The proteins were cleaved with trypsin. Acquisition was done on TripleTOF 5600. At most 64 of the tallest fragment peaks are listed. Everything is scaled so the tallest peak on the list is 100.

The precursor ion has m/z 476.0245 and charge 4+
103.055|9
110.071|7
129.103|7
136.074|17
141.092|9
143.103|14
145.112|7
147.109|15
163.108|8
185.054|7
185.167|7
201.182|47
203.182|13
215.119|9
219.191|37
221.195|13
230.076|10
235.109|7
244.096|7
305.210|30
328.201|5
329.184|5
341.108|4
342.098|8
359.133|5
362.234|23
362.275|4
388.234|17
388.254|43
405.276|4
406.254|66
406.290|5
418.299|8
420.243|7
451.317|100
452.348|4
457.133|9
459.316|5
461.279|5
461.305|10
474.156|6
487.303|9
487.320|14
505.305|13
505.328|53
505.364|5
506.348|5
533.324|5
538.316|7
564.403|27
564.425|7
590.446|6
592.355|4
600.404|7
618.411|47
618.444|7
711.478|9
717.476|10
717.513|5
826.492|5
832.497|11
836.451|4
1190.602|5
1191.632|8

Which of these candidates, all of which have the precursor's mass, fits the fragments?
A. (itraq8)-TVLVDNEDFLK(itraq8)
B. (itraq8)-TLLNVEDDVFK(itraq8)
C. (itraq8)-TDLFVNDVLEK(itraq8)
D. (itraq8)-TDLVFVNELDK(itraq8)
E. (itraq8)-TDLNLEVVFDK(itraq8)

(itraq8)-TVLVDNEDFLK(itraq8), labeled A.

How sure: 99%
Marked peaks:
305.210	whole tag
406.254	b1
451.317	y1
487.320	b2-H2O
505.328	b2
564.403	y2
600.404	b3-H2O
618.411	b3
711.478	y3
717.476	b4
826.492	y4
832.497	b5
1190.602	b8